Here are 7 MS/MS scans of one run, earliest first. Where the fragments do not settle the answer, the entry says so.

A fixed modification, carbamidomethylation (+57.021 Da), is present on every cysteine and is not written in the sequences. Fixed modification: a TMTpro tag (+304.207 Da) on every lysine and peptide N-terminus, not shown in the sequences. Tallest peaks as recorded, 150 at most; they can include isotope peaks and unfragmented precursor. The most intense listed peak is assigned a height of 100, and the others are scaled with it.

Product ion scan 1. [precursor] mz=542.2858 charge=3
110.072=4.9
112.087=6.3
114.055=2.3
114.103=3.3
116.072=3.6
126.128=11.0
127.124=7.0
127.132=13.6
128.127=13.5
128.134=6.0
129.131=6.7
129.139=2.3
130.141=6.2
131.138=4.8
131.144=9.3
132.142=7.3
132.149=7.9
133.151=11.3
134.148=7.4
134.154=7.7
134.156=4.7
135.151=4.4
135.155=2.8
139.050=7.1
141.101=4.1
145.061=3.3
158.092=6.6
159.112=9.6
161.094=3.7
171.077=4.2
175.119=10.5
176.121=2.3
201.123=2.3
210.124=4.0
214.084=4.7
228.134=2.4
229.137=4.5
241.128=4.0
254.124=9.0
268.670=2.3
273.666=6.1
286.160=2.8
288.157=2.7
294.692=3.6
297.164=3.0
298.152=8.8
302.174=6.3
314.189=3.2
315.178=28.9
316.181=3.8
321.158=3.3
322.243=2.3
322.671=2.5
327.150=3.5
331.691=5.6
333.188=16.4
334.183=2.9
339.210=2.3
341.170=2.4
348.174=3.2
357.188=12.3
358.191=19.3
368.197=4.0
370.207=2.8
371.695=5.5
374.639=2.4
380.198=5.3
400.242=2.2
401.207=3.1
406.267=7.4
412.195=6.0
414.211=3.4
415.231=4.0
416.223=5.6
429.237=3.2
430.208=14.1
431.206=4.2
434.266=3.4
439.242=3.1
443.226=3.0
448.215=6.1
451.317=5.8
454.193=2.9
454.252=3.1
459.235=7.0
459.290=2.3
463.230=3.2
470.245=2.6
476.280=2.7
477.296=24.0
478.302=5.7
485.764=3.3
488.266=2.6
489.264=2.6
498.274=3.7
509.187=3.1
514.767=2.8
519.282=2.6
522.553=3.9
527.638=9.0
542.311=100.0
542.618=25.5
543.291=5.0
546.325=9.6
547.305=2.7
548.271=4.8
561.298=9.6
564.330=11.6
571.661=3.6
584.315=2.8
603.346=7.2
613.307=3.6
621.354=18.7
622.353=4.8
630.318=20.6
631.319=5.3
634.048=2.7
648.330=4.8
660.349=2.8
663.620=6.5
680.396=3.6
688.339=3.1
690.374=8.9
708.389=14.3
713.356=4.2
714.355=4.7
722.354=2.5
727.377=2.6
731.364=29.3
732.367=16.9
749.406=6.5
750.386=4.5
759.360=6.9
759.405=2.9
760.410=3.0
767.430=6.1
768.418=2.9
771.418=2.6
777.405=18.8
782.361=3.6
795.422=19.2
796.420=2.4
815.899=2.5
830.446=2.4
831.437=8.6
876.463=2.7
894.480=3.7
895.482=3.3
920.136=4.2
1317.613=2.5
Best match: TASGSSVTS(-h2o)LDGTR
Confidence: 45%
Other possibilities: TASGSSVT(-h2o)SLDGTR - 35%
Fragment matches under the best match: 112.09 = imm R-NH3, 126.13 = tag reporter, 127.12 = tag reporter, 127.13 = tag reporter, 128.13 = tag reporter, 128.13 = tag reporter, 129.13 = tag reporter, 129.14 = tag reporter, 130.14 = tag reporter, 131.14 = tag reporter, 131.14 = tag reporter, 132.14 = tag reporter, 132.15 = tag reporter, 133.15 = tag reporter, 134.15 = tag reporter, 134.15 = tag reporter, 134.16 = tag reporter, 135.15 = tag reporter, 135.16 = tag reporter, 145.06 = int SG, 158.09 = y1-NH3, 171.08 = int TS(-h2o), 175.12 = y1, 176.12 = y1 isotope, 201.12 = int VT, 288.16 = int SVT, 315.18 = y3-H2O, 316.18 = y3-H2O isotope, 333.19 = y3, 357.19 = y7-H2O++, 406.27 = b1, 430.21 = y4-H2O, 448.22 = y4, 459.24 = y9++, 459.29 = b2-H2O, 477.30 = b2, 478.30 = b2 isotope, 546.33 = b3-H2O, 561.30 = y5, 564.33 = b3, 603.35 = b4-H2O, 621.35 = b4, 622.35 = b4 isotope, 630.32 = y6, 631.32 = y6 isotope, 690.37 = b5-H2O, 708.39 = b5, 713.36 = y7-H2O, 714.36 = y7-NH3, 731.36 = y7, 732.37 = y7 isotope, 777.41 = b6-H2O, 795.42 = b6, 796.42 = b6 isotope, 830.45 = y8, 876.46 = b7-H2O, 894.48 = b7, 895.48 = b7 isotope

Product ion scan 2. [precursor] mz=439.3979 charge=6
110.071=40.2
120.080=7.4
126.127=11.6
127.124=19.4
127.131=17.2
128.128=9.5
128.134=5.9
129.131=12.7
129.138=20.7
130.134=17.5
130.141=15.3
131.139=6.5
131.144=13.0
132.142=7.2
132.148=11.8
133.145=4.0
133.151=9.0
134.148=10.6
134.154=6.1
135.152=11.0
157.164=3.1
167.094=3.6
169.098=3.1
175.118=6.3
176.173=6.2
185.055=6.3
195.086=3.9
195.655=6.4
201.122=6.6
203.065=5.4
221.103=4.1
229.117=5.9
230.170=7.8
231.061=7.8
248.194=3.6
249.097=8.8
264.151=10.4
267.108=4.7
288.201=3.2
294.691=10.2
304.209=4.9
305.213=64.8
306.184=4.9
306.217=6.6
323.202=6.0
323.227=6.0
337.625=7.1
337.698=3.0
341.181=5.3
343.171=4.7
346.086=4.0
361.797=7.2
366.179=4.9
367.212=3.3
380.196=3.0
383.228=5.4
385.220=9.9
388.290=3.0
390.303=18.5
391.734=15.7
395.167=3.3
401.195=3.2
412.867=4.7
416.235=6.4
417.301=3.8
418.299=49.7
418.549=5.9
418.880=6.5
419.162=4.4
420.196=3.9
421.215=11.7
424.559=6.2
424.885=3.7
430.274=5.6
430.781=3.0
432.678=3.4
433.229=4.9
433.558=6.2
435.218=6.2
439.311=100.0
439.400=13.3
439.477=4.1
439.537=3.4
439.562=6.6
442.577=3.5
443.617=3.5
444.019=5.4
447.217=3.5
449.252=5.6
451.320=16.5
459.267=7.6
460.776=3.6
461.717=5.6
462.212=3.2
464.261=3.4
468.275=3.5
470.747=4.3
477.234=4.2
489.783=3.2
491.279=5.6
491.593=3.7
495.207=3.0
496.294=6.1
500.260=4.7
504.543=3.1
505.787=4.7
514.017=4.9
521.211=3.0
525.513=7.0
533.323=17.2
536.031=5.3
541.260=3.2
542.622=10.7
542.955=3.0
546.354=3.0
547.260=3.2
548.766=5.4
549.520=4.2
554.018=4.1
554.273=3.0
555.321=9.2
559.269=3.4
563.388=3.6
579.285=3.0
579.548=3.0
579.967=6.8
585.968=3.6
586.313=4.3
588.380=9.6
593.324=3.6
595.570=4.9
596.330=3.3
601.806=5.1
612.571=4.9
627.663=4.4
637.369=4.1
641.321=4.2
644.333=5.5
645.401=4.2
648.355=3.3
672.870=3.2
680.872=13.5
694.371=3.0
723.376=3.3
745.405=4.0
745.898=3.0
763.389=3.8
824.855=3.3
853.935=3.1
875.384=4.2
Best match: LDDDLEHQGGHVLDHGHK selected as M+1
Confidence: 99%
Bond coverage: 14 of 17 | From protein: Kininogen-1 (KNG1, P01042) | Protein's organism: Homo sapiens | Residues the ladder does not order: L5-E6, H7-Q8
Fragment matches: 110.07 = imm H, 126.13 = tag reporter, 127.12 = tag reporter, 127.13 = tag reporter, 128.13 = tag reporter, 128.13 = tag reporter, 129.13 = tag reporter, 129.14 = tag reporter, 130.13 = tag reporter, 130.14 = tag reporter, 131.14 = tag reporter, 131.14 = tag reporter, 132.14 = tag reporter, 132.15 = tag reporter, 133.15 = tag reporter, 133.15 = tag reporter, 134.15 = tag reporter, 134.15 = tag reporter, 135.15 = tag reporter, 294.69 = y2++, 305.21 = cleaved tag, 306.22 = cleaved tag isotope, 323.20 = y3++, 346.09 = int DDD, 366.18 = int LDH, 390.30 = a1, 391.73 = y4++, 395.17 = int EHQ, 416.24 = y8+++, 418.30 = b1, 449.25 = y5++, 451.32 = y1, 505.79 = y6++, 533.32 = b2, 542.62 = y12+++, 542.96 = y12+++ isotope, 555.32 = y7++, 588.38 = y2, 645.40 = y3, 648.36 = b3, 680.87 = y10++, 763.39 = b4

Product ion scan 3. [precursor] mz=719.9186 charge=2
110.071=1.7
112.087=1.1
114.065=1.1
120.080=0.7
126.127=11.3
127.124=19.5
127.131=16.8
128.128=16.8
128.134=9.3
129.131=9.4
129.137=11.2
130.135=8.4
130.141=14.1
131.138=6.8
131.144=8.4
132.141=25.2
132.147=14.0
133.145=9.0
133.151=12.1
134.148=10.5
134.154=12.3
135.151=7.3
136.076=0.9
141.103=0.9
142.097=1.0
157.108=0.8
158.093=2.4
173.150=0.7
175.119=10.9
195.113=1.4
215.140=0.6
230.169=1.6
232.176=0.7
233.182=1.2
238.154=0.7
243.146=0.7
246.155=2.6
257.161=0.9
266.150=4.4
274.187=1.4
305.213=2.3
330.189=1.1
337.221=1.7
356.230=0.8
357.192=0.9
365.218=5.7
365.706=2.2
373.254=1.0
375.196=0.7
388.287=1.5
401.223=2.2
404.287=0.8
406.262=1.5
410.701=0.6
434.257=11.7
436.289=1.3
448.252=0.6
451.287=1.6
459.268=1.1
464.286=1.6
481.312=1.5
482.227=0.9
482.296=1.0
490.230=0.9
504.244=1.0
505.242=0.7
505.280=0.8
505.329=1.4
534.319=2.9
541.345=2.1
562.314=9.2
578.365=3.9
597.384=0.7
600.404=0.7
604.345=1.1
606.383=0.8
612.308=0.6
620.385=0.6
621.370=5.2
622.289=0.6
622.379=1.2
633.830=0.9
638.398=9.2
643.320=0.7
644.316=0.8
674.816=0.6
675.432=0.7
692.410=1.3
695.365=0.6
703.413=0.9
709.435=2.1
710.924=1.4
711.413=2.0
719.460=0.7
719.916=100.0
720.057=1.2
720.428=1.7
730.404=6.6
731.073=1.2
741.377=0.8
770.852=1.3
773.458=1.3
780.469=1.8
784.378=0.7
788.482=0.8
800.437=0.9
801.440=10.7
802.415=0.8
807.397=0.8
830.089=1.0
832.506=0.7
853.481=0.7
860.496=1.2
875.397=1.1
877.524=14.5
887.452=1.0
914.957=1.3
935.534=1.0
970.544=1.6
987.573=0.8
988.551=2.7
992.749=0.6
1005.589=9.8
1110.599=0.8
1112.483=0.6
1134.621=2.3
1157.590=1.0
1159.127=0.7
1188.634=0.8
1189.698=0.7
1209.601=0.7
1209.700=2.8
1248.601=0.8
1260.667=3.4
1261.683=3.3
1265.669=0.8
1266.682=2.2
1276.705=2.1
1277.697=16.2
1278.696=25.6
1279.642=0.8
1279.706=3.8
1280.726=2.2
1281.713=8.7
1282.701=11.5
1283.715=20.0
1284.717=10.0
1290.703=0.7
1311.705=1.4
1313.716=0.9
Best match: Q(deam)QPAAPPAVVR
Confidence: 99%
Bond coverage: 9 of 10 | From protein: Myelin-associated oligodendrocyte basic protein (MOBP, Q13875) | Protein's organism: Homo sapiens | Residues the ladder does not order: P7-A8
Fragment matches: 112.09 = imm R-NH3, 126.13 = tag reporter, 127.12 = tag reporter, 127.13 = tag reporter, 128.13 = tag reporter, 128.13 = tag reporter, 129.13 = tag reporter, 129.14 = tag reporter, 130.14 = tag reporter, 130.14 = tag reporter, 131.14 = tag reporter, 131.14 = tag reporter, 132.14 = tag reporter, 132.15 = tag reporter, 133.15 = tag reporter, 133.15 = tag reporter, 134.15 = tag reporter, 134.15 = tag reporter, 135.15 = tag reporter, 157.11 = y1-H2O, 158.09 = y1-NH3, 175.12 = y1, 257.16 = y2-NH3, 266.15 = int APP, 274.19 = y2, 305.21 = cleaved tag, 356.23 = y3-NH3, 365.22 = int PPAV, 373.25 = y3, 406.26 = a1, 434.26 = b1, 464.29 = int PPAVV, 534.32 = a2, 541.35 = y5, 562.31 = b2, 621.37 = y6-NH3, 622.38 = y6-NH3 isotope, 638.40 = y6, 692.41 = y7-NH3, 709.44 = y7, 711.41 = precursor-NH3++, 719.92 = precursor++, 730.40 = b4, 780.47 = y8, 801.44 = b5, 860.50 = y9-NH3, 877.52 = y9, 988.55 = y10-NH3, 1005.59 = y10

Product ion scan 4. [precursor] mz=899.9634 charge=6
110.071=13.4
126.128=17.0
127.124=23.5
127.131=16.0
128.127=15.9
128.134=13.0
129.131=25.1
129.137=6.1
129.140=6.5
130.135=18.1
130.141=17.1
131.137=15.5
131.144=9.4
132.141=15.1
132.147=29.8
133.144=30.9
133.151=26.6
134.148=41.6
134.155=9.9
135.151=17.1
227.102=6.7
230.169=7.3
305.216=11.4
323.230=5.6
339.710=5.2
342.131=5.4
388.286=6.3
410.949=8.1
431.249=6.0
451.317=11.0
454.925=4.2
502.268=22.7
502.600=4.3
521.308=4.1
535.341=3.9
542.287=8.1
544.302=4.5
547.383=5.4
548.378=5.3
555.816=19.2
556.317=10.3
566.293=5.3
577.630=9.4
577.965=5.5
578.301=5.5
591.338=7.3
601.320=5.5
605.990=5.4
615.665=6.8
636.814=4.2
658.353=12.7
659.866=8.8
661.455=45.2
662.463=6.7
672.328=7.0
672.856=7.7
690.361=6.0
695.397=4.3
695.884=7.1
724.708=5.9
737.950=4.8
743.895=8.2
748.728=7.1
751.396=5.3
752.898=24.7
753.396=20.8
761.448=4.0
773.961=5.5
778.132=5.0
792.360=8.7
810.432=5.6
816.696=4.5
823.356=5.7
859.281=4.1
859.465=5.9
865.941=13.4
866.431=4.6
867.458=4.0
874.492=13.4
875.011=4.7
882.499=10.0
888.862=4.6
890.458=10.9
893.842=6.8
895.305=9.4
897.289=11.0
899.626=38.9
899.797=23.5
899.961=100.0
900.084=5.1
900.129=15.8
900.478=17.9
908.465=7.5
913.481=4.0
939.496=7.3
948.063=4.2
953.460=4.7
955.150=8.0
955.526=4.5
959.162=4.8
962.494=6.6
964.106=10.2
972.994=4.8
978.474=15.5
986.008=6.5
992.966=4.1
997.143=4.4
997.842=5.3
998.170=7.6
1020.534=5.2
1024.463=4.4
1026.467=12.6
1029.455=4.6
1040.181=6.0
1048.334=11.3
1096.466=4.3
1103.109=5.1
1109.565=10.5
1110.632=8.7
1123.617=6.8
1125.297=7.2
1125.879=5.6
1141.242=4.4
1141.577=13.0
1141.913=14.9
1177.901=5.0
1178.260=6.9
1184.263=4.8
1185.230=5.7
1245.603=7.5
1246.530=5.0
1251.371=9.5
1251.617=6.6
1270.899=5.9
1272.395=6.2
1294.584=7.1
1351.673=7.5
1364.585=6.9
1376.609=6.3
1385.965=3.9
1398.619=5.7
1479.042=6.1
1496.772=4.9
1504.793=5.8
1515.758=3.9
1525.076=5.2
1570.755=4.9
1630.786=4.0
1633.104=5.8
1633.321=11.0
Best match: EKEDAHADPEIQPMKEDDGTFGEYSDAEDHKPLK selected as M+2
Confidence: 85%
Other possibilities: EKEDAHADPEIQ(deam)PMKEDDGTFGEYSDAEDHKPLK selected as M+1 - 5%
Bond coverage: 16 of 33 | From protein: Neuronal cell adhesion molecule (NRCAM, Q92823) | Protein's organism: Homo sapiens | Residues the ladder does not order: E1-D4, A7-D8, P9-E10, I11-Q12, M14-D18, G19-T20, F21-G22, E23-Y24, S25-A27, E28-D29, P32-L33
Fragment matches under the best match: 110.07 = imm H, 126.13 = tag reporter, 127.12 = tag reporter, 127.13 = tag reporter, 128.13 = tag reporter, 128.13 = tag reporter, 129.13 = tag reporter, 129.14 = tag reporter, 129.14 = tag reporter, 130.14 = tag reporter, 130.14 = tag reporter, 131.14 = tag reporter, 131.14 = tag reporter, 132.14 = tag reporter, 132.15 = tag reporter, 133.14 = tag reporter, 133.15 = tag reporter, 134.15 = tag reporter, 134.16 = tag reporter, 135.15 = tag reporter, 305.22 = cleaved tag, 342.13 = int DPE, 410.95 = y5+++, 451.32 = y1, 502.27 = b8+++, 502.60 = b8+++ isotope, 547.38 = y4++, 555.82 = b4++, 556.32 = b4++ isotope, 577.63 = b10+++, 577.97 = b10+++ isotope, 578.30 = b10+++ 2nd isotope, 591.34 = b5++, 659.87 = b6++, 661.46 = y3, 662.46 = y3 isotope, 690.36 = b13+++, 737.95 = y7++, 743.90 = b8-H2O++, 748.73 = y14+++, 752.90 = b8++, 753.40 = b8++ isotope, 865.94 = b10++, 874.49 = y10++, 899.63 = precursor^6, 899.80 = precursor^6 isotope, 899.96 = precursor^6 2nd isotope, 900.13 = precursor^6 3rd isotope, 913.48 = b11-H2O++, 997.84 = b18+++, 998.17 = b18+++ isotope, 1020.53 = y12++, 1110.63 = b4, 1141.24 = y22+++, 1141.58 = y22+++ isotope, 1141.91 = y22+++ 2nd isotope, 1504.79 = b8, 1515.76 = b19-H2O++

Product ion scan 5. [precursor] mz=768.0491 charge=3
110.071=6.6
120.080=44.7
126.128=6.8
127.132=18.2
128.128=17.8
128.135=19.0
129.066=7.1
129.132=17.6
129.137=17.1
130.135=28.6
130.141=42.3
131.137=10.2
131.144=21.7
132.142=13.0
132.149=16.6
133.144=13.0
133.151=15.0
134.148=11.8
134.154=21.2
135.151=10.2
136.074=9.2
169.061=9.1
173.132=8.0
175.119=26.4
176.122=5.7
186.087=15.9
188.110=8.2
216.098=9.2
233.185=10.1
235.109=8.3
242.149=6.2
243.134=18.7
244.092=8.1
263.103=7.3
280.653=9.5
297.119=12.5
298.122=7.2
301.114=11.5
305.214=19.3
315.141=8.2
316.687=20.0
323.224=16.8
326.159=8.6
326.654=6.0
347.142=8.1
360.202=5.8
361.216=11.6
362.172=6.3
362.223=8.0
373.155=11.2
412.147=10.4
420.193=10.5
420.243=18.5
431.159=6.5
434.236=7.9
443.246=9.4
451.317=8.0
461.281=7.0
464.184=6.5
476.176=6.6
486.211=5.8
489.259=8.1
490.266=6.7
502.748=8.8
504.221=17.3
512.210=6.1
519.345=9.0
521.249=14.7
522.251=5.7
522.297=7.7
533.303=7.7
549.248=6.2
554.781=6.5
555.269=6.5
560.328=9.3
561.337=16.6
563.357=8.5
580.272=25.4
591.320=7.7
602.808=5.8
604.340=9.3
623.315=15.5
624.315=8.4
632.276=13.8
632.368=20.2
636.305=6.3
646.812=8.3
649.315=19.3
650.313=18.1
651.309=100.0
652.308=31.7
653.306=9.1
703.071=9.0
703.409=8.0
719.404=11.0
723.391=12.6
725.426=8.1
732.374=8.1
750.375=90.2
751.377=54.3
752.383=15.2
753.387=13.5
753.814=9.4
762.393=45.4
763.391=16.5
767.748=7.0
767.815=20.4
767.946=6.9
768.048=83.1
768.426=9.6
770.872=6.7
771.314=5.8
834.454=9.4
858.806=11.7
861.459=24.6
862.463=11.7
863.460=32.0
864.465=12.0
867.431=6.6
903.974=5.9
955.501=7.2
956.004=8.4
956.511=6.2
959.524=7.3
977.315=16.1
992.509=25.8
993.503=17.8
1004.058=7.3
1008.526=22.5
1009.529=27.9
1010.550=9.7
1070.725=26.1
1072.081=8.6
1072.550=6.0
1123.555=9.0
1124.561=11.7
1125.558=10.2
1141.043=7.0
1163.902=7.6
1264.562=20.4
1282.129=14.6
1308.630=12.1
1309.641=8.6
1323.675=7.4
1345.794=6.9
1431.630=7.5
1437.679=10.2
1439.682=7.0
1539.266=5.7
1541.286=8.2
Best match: DCAVIEGQDFVLQCSVR selected as M+2
Confidence: 99%
Bond coverage: 14 of 16 | From protein: Myosin light chain kinase, smooth muscle (MYLK, Q15746) | Protein's organism: Homo sapiens | Residues the ladder does not order: G7-Q8, S15-V16
Fragment matches: 120.08 = imm F, 126.13 = tag reporter, 127.13 = tag reporter, 128.13 = tag reporter, 128.14 = tag reporter, 129.13 = tag reporter, 129.14 = tag reporter, 130.14 = tag reporter, 130.14 = tag reporter, 131.14 = tag reporter, 131.14 = tag reporter, 132.14 = tag reporter, 132.15 = tag reporter, 133.14 = tag reporter, 133.15 = tag reporter, 134.15 = tag reporter, 134.15 = tag reporter, 135.15 = tag reporter, 175.12 = y1, 176.12 = y1 isotope, 186.09 = int GQ, 216.10 = int QD-CO, 235.11 = int DF-CO, 242.15 = int LQ, 243.13 = int IE, 244.09 = int QD, 263.10 = int DF, 301.11 = int GQD, 305.21 = cleaved tag, 361.22 = y3, 362.17 = int DFV, 420.24 = b1, 504.22 = y4-NH3, 521.25 = y4, 522.25 = y4 isotope, 580.27 = b2, 623.32 = a3, 624.32 = a3 isotope, 632.28 = y5-NH3, 649.32 = y5, 650.31 = y5 isotope, 651.31 = b3, 652.31 = b3 isotope, 653.31 = b3 2nd isotope, 732.37 = b4-H2O, 750.38 = b4, 751.38 = b4 isotope, 752.38 = b4 2nd isotope, 753.39 = b4 3rd isotope, 762.39 = y6, 763.39 = y6 isotope, 861.46 = y7, 862.46 = y7 isotope, 863.46 = b5, 864.47 = b5 isotope, 992.51 = b6, 993.50 = b6 isotope, 1008.53 = y8, 1009.53 = y8 isotope, 1123.56 = y9, 1124.56 = y9 isotope, 1125.56 = y9 2nd isotope, 1308.63 = y11, 1309.64 = y11 isotope, 1437.68 = y12, 1439.68 = b10

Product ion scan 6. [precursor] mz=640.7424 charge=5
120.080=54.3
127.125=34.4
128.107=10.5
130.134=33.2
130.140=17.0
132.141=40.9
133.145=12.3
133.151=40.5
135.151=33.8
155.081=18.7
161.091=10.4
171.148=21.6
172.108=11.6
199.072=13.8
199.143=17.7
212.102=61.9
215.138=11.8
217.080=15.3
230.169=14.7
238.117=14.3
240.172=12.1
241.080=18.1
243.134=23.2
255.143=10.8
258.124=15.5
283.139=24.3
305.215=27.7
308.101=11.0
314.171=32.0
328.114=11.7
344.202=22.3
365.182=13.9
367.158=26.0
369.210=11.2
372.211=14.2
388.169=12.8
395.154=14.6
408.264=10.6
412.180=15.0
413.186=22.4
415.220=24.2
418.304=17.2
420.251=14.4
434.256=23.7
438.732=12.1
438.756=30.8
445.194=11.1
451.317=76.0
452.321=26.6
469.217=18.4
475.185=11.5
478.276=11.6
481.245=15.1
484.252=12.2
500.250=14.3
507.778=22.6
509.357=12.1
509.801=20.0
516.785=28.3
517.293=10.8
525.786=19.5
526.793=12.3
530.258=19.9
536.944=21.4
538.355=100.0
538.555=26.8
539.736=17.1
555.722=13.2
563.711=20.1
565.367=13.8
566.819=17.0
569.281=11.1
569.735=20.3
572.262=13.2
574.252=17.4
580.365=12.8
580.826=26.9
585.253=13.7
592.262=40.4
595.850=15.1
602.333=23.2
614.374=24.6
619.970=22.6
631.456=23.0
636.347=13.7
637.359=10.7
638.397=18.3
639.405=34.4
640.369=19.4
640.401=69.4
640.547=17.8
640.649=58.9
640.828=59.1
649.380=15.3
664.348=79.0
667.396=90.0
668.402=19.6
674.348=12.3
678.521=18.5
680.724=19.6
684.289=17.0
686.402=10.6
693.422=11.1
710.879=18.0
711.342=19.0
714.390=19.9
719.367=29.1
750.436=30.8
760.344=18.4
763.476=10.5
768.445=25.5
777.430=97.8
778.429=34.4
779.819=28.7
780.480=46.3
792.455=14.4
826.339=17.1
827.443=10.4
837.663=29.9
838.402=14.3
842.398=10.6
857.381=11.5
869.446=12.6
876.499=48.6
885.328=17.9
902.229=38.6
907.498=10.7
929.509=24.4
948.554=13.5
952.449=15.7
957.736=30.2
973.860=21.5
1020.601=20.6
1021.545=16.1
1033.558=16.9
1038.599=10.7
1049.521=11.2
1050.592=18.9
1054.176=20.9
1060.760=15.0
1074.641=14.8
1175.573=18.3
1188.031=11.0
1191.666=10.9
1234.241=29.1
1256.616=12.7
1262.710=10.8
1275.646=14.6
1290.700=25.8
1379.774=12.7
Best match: ETELVVVDTPGIFDTEVPNAETSK selected as M+1
Confidence: 85%
Bond coverage: 11 of 23 | From protein: GTPase IMAP family member 4 (GIMAP4, Q9NUV9) | Protein's organism: Homo sapiens | Residues the ladder does not order: T2-E3, D8-T9, P10-V17, P18-N19, E21-T22
Fragment matches: 120.08 = imm F, 127.13 = tag reporter, 130.13 = tag reporter, 130.14 = tag reporter, 132.14 = tag reporter, 133.15 = tag reporter, 133.15 = tag reporter, 135.15 = tag reporter, 283.14 = int PNA, 305.22 = cleaved tag, 314.17 = int VVD, 369.21 = int TPGI, 412.18 = int PNAE, 415.22 = int VVDT, 420.25 = y5++, 434.26 = b1, 445.19 = int DTEV, 451.32 = y1, 452.32 = y1 isotope, 516.79 = y7-H2O++, 517.29 = b2-H2O, 525.79 = y7++, 530.26 = int PGIFD, 538.36 = y2, 566.82 = y8-NH3++, 636.35 = a3, 640.55 = precursor^5, 664.35 = b3, 750.44 = y4-H2O, 768.45 = y4, 777.43 = b4, 778.43 = b4 isotope, 869.45 = y13-NH3++, 876.50 = b5, 1033.56 = y7-NH3, 1050.59 = y7, 1074.64 = b7, 1262.71 = a9, 1290.70 = b9

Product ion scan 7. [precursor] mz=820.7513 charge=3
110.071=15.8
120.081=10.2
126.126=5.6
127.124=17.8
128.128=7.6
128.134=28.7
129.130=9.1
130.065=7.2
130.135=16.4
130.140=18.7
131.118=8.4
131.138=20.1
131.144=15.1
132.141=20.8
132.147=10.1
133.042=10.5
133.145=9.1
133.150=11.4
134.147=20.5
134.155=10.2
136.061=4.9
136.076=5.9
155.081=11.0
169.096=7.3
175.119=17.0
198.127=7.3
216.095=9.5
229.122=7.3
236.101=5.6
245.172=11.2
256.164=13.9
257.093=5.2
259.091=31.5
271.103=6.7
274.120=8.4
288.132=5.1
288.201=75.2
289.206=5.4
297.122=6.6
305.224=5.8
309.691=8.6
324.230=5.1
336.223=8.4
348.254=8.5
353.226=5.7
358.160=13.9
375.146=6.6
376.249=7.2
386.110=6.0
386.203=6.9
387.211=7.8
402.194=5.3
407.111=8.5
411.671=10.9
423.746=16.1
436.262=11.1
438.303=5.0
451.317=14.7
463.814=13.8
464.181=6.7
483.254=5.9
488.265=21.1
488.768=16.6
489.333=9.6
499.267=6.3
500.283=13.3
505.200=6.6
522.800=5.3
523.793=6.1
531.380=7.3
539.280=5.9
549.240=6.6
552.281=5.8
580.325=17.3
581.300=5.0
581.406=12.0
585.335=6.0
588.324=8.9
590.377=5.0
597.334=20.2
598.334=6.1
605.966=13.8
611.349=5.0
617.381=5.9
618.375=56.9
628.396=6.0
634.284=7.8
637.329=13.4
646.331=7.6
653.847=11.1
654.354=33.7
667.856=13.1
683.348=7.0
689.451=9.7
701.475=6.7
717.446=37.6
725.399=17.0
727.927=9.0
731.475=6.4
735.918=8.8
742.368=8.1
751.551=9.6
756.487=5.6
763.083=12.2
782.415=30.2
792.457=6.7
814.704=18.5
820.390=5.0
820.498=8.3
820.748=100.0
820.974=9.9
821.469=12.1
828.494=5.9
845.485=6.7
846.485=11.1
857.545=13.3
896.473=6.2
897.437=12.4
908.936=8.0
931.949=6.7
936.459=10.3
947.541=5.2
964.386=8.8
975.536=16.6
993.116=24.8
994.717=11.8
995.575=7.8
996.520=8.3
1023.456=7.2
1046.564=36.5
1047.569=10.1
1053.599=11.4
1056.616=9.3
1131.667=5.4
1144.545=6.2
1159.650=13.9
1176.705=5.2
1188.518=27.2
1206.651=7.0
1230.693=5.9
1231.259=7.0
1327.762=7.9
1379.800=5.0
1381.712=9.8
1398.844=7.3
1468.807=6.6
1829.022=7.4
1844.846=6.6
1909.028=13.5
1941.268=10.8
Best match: ALEVEEALLCMDGAGPPDLR
Confidence: 99%
Bond coverage: 17 of 19 | From protein: Thymidine phosphorylase (TYMP, P19971) | Protein's organism: Homo sapiens | Residues the ladder does not order: C10-M11, P17-D18
Fragment matches: 126.13 = tag reporter, 127.12 = tag reporter, 128.13 = tag reporter, 128.13 = tag reporter, 129.13 = tag reporter, 130.14 = tag reporter, 130.14 = tag reporter, 131.14 = tag reporter, 131.14 = tag reporter, 132.14 = tag reporter, 132.15 = tag reporter, 133.04 = imm C(cam), 133.15 = tag reporter, 133.15 = tag reporter, 134.15 = tag reporter, 134.16 = tag reporter, 175.12 = y1, 288.20 = y2, 289.21 = y2 isotope, 348.25 = a1, 358.16 = int EVE, 376.25 = b1, 386.20 = y3-NH3, 483.25 = y4-NH3, 489.33 = b2, 500.28 = y4, 590.38 = a3, 597.33 = y5, 598.33 = y5 isotope, 618.38 = b3, 637.33 = y6-NH3, 654.35 = y6, 689.45 = a4, 717.45 = b4, 725.40 = y7, 782.42 = y8, 820.75 = precursor+++, 846.49 = b5, 897.44 = y9, 975.54 = b6, 1046.56 = b7, 1047.57 = b7 isotope, 1159.65 = b8, 1188.52 = y11

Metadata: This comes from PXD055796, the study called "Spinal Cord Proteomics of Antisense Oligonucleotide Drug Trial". Source organism: Homo sapiens. Digestion enzyme: trypsin. Tandem mass spectra were obtained on Orbitrap Astral by means of HCD fragmentation.